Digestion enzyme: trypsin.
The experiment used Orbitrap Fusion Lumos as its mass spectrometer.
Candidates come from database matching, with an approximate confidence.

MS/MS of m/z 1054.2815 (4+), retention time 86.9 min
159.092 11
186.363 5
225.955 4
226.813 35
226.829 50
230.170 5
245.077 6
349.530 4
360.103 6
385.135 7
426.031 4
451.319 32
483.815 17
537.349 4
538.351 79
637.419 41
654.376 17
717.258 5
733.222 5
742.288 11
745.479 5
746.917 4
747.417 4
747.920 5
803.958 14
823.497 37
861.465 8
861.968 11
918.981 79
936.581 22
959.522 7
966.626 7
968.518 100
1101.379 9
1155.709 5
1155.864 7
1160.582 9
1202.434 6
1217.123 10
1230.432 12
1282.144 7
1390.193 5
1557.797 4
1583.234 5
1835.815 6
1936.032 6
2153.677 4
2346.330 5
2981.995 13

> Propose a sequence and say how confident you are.
1) [TMTpro]-TK[TMTpro]QPEDWLDDVPGDDIEDEDDEIIWVSK[TMTpro] | 99%

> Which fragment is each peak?
ion	m/z
b11^2	968.518
y2	538.351
b10^2	918.981
y3	637.419
y4	823.497
y1	451.319
y5	936.581
b6^2	654.376
b3^2	483.815
b8^2	803.958
immonium W	159.092
b9^2 iso1	861.968
b16^2	1217.123
b15^2	1160.582
b9^2	861.465
int(PGDD)	385.135
b3	966.626
int(DED)	360.103
b11	1936.032
int(ED)	245.077
b22^2	1583.234
b7^2 iso1	747.920
b7^2	747.417

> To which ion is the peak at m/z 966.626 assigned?
The peak at m/z 966.626 is b3: the first 3 residues (TKQ), charge 1+.

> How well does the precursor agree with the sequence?
From the calculated m/z, 1054.2835, an error of -1.9 ppm follows.

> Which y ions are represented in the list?
y1, y2, y3, y4 and y5.

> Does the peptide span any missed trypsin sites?
The peptide has 1, after K2.